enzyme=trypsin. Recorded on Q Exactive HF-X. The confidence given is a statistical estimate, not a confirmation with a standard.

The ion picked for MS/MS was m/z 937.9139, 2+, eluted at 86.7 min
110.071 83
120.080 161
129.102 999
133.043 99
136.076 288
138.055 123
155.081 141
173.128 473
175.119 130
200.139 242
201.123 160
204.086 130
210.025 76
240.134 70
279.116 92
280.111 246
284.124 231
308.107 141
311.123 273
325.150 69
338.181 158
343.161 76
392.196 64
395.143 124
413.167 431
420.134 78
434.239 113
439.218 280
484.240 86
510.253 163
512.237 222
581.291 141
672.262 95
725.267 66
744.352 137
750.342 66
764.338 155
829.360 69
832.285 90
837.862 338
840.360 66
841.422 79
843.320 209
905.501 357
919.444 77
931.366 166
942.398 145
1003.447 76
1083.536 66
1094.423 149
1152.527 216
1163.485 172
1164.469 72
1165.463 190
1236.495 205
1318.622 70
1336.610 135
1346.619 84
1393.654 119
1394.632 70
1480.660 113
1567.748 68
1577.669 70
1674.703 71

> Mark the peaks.
175.119 [y1], 338.181 [y2], 843.320 [y6], 942.398 [y7], 1152.527 [y9], 1336.610 [y11], 1393.654 [y12], 1480.660 [y13], 308.107 [b2], 395.143 [b3], 725.267 [y5-NH3], 1318.622 [y11-H2O], 133.043 [a1], 280.111 [a2], 120.080 [imm(F)], 136.076 [imm(Y)]

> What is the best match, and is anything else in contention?
C[+57.0215]FSSGPSPLVTEC[+57.0215]DYR
Match confidence: 90%
Other possibilities: none found

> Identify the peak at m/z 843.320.
For m/z 843.320, the assignment is y6: the last 6 residues (TECDYR), charge 1+.

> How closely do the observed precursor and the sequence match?
m/z calculated: 937.9060. Resulting error: +8.4 ppm.

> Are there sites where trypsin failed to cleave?
None were missed.